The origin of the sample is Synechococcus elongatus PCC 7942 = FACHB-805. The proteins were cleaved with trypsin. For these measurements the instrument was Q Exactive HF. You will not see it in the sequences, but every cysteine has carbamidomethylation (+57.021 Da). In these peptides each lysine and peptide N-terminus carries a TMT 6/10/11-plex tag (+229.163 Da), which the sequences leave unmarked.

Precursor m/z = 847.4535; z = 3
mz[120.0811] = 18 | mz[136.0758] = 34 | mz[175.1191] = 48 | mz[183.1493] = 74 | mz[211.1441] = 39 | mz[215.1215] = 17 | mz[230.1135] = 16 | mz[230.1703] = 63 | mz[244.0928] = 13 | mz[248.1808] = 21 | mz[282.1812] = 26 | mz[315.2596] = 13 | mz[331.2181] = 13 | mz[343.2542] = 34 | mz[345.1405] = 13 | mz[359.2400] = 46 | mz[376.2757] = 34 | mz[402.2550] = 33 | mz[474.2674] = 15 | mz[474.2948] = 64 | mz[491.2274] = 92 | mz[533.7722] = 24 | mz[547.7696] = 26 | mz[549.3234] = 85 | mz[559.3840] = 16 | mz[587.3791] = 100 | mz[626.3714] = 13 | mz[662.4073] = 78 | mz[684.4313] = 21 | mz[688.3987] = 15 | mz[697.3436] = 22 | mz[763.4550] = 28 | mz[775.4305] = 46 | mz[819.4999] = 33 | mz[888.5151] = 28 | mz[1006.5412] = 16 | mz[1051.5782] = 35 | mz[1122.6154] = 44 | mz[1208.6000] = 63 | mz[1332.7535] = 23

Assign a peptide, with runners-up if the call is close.
TAFITQDSDPIAYLSTLDIAR, 0.99

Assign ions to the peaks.
y(1) = 175.1191; y(3) = 359.2400; y(4) = 474.2674; y(6) = 688.3987; y(7) = 775.4305; y(8) = 888.5151; y(9) = 1051.5782; y(10) = 1122.6154; y(12) = 1332.7535; b(1) = 331.2181; b(2) = 402.2550; b(3) = 549.3234; b(4) = 662.4073; b(5) = 763.4550; b(7) = 1006.5412; b(9) = 1208.6000; int PI-CO = 183.1493; int PI = 211.1441; int TQ = 230.1135; int QD = 244.0928; int PIA = 282.1812; int TQD = 345.1405; imm. F = 120.0811; imm. Y = 136.0758; intact tag = 230.1703

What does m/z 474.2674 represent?
The ion y(4) accounts for m/z 474.2674: the last 4 residues (DIAR), charge 1+.

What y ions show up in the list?
y1, y3, y4, y6, y7, y8, y9, y10 and y12.

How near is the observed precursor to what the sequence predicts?
The deviation from the calculated m/z of 847.4530 is +0.5 ppm.